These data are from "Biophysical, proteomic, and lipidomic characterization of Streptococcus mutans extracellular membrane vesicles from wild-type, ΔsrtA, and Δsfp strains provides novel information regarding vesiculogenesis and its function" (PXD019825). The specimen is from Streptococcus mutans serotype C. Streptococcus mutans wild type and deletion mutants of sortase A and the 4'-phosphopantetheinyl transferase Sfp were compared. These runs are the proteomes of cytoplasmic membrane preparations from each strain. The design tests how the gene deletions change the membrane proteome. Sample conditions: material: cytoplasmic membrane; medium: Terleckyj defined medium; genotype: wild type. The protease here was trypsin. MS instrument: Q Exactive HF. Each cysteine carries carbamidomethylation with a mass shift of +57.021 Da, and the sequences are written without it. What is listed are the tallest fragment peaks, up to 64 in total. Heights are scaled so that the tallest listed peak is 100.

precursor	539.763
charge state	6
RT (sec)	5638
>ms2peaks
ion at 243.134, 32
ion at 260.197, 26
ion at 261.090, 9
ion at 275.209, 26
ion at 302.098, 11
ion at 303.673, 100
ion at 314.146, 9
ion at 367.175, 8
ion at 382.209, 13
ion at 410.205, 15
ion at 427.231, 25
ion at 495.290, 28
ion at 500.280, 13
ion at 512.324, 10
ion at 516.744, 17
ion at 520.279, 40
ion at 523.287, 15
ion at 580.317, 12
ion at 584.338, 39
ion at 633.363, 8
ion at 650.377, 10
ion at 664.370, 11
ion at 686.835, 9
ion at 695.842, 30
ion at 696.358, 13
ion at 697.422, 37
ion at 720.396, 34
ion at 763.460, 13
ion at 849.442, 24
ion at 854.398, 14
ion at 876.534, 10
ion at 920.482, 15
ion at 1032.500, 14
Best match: IETPTLEHFEVFADDVSSEHYHLFDKK, probability 0.60
Precursor neutral mass: 3232.534 Da
Explained peaks:
ion	m/z
b2	243.134
y2	275.209
int. ADD	302.098
y4-NH3	520.279
y5-NH3	633.363
y5	650.377
y11-H2O²⁺	686.835
y11²⁺	695.842